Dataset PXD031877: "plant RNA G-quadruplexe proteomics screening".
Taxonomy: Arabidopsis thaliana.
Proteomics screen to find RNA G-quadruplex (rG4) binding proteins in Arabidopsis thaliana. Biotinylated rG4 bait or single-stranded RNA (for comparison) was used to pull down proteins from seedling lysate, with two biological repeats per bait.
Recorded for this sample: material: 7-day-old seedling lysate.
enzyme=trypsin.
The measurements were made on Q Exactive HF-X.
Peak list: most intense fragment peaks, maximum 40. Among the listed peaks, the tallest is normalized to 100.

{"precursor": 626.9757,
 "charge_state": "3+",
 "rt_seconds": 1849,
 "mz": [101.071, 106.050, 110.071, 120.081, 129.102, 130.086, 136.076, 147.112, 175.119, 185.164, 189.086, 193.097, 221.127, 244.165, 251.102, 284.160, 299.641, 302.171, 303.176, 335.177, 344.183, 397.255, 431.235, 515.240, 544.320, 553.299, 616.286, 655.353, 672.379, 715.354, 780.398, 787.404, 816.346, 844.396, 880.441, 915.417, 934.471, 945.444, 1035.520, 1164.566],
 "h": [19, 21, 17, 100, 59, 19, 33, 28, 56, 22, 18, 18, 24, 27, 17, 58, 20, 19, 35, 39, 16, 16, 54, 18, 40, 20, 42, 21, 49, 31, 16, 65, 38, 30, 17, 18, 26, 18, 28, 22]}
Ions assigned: 175.119 is y1 +R, 303.176 is y2 +Q, 431.235 is y3 +Q, 544.320 is y4 +L, 672.379 is y5 +Q, 787.404 is y6 +D, 934.471 is y7 +F, 1035.520 is y8 +T, 1164.566 is y9 +E, 515.240 is b5, 616.286 is b6 +T, 715.354 is b7 +V, 844.396 is b8 +E, 945.444 is b9 +T, 655.353 is y5-NH3, 299.641 is b6-H2O++, 780.398 is b8-CH4SO, 101.071 is immonium Q, 120.081 is immonium F
Call: RPGGM(ox)TVETFDQLQQR - 75%; RP(ox)GGMTVETFDQLQQR - 25%
Too few site-determining ions to place the modification firmly.
Protein: Large ribosomal subunit protein uL13c (RPL13, Q9SYL9)